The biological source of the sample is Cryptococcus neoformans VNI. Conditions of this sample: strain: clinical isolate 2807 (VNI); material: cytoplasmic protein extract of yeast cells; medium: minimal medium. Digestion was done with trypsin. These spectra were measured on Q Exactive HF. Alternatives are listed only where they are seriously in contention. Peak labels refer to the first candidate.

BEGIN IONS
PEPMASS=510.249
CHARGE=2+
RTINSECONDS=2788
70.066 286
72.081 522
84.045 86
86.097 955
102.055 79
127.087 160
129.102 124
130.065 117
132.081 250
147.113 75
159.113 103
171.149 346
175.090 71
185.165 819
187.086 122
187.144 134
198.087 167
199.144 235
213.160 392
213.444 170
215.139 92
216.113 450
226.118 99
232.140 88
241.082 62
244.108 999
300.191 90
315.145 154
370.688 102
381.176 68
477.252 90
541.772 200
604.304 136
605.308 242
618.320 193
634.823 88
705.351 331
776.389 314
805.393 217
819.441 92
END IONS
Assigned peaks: 232.14: y2 +GR | 618.32: y6 | 705.35: y7 +S | 776.39: y8 +A | 244.11: b2 +GW | 315.15: b3 +A | 216.11: a2 | 84.05: imm. E-H2O | 86.10: imm. L/I | 102.06: imm. E
Interpretation: GWASGSLEGR
Probability: 90%
Modifications: none
Chemical formula: C43H66N14O15
Monoisotopic mass: 1018.4832 Da
Matched intensity: 39%
Backbone bonds with an ion: 4 of 9
Protein: Cell cycle arrest protein BUB3 (CNAG_02267, J9VSH2)
Location: 200-209